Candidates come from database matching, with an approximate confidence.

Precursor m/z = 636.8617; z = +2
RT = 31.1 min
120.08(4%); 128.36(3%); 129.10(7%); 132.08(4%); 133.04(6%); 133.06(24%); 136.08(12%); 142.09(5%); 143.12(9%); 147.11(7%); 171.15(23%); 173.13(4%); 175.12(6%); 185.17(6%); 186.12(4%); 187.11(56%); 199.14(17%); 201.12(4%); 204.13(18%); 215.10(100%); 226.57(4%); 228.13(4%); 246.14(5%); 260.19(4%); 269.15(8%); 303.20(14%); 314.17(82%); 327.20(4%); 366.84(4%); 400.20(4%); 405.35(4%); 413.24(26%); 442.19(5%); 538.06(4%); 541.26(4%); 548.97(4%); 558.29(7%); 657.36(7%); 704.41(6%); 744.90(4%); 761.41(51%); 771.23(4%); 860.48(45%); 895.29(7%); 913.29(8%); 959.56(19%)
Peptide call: DVVVVGSSNIVGK 0.99
PTMs: none
Monoisotopic mass: 1271.7085 Da
Intensity explained: 73%
Bond coverage: 7 of 12
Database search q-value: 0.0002
Precursor neutral mass: 1271.709 Da
Residues the ladder does not order: D1-V2, G6-I10
Annotated peaks: y1-H2O 129.10, y1 147.11, internal VV-CO 171.15, y2-H2O 186.12, a2 187.11, internal VV 199.14, y2 204.13, b2 215.10, internal NI 228.13, y3 303.20, b3 314.17, internal NIV 327.20, b4 413.24, y8 761.41, y9 860.48, y10 959.56

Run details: Cleaved with trypsin. Which instrument and fragmentation? Q Exactive HF and HCD.